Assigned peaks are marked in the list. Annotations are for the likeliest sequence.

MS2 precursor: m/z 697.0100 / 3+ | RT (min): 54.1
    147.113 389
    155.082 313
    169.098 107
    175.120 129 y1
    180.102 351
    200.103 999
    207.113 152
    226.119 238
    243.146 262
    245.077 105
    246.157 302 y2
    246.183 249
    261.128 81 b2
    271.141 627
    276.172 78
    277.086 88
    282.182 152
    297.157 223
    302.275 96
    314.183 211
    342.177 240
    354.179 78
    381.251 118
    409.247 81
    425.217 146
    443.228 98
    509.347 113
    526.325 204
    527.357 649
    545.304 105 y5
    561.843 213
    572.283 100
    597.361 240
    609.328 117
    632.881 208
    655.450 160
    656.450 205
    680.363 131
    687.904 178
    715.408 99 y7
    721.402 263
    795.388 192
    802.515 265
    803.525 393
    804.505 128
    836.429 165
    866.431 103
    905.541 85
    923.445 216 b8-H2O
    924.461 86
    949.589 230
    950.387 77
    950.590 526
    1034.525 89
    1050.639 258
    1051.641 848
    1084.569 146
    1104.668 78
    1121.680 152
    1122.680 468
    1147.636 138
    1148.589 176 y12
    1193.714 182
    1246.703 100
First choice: IM[Oxidation]EVDSHIGAAM[Oxidation]SGLIADAR
Assignment confidence: fairly confident, 90%
Other candidates: none close
Modifications: oxidation on M2 and oxidation on M12; Formula: C86H145N25O31S2; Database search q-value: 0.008; Protein: Proteasome subunit alpha type (Esi_0071_0020, D7G614); Precursor neutral mass: 2088.008 Da; Order not fixed by the main ion series: I1-M2, E3-I8, G9-S13, G14-L15, I16-D18
Apparently also in the isolation window: GAAAATFFKPALVK, 2+, precursor 696.41. Ions: 147.113: y1; 200.103: b3; 246.183: y2; 271.141: b4; 342.177: b5; 443.228: b6; 527.357: y5; 655.450: y6; 949.589: y8; 1050.639: y9; 1121.680: y10

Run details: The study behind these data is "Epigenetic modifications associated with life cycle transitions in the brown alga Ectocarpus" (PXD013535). The sample was taken from Ectocarpus siliculosus. Recorded for this sample: strain: Ec32; material: histones from isolated nuclei; extract: acid-extracted histones, SDS-PAGE gel band, protease digest. Proteolysis: trypsin. Instrument: Q Exactive HF-X; fragmentation: HCD.